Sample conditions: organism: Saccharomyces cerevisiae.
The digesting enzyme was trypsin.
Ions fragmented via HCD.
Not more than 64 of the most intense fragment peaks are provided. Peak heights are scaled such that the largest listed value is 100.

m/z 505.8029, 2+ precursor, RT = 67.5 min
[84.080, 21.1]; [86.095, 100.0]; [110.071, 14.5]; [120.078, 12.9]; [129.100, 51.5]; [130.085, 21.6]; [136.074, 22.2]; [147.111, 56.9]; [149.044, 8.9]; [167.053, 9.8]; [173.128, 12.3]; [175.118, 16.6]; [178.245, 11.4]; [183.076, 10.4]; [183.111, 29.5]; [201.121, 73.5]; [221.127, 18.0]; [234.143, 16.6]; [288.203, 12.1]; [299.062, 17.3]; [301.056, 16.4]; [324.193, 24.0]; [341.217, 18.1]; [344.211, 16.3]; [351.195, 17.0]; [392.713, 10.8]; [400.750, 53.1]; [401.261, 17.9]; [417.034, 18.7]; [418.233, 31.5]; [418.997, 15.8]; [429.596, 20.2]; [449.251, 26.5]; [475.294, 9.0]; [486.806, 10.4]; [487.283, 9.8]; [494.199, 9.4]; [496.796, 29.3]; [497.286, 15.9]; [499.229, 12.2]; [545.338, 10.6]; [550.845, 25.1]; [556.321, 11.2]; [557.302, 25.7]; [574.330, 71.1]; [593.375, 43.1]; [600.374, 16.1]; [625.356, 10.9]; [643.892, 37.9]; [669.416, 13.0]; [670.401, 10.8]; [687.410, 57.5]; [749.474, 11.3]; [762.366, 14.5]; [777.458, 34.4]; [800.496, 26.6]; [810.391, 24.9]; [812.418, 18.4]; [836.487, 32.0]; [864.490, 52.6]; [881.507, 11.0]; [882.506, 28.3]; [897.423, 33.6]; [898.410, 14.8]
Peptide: [Gln->pyro-Glu]-QVLIRPSSK, tentative / [Gln->pyro-Glu]-QVLLRPSSK, tentative
The sequence fits with Ile and with Leu.
What each peak is (first sequence): 86.10 is immonium L/I | 574.33 is y5+ | 687.41 is y6+ | 147.11 is y1+ | 400.75 is y7++ | 864.49 is b8+ | 129.10 is y1-H2O+ | 593.38 is b5+ | 777.46 is b7+ | 418.23 is y4+ | 183.11 is a2+ | 496.80 is p-H2O++ | 800.50 is y7+ | 557.30 is y5-NH3+ | 324.19 is b3+ | 130.09 is y1-NH3+ | 84.08 is immonium K-NH3 | 234.14 is y2+ | 344.21 is y6++ | 497.29 is p-NH3++ | 669.42 is y6-H2O+ | 556.32 is y5-H2O+